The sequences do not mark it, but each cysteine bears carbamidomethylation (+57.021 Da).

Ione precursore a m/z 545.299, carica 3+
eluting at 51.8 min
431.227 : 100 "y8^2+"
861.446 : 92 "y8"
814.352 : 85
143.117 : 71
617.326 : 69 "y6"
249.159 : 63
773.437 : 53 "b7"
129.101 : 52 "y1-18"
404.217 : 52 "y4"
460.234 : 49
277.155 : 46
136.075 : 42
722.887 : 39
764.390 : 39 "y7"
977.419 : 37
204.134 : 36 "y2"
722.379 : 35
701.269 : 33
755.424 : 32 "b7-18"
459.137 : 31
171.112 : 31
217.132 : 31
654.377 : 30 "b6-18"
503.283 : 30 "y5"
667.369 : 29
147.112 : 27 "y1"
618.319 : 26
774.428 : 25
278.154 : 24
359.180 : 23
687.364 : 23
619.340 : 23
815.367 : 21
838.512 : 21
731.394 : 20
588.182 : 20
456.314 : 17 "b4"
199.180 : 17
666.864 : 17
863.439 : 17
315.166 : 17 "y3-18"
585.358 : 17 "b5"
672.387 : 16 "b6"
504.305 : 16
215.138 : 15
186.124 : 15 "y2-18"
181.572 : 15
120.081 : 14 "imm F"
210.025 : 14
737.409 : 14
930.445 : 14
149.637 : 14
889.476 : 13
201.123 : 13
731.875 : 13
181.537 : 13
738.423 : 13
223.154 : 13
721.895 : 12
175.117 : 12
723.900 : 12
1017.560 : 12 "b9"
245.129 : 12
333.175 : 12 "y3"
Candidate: KLTIESTPFNVAEGK (0.99)
Calculated mass: 1632.8723 Da; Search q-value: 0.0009; Observed mass: 1632.875 Da; Specificity: one end was not made by the enzyme

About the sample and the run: In terms of species, the sample is from Homo sapiens. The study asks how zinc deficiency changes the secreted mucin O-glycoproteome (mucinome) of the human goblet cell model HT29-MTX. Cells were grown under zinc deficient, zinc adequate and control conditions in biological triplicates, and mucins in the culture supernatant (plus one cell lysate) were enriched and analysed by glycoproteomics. Enzyme: trypsin. The instrument was Orbitrap Eclipse, and the fragmentation method was HCD.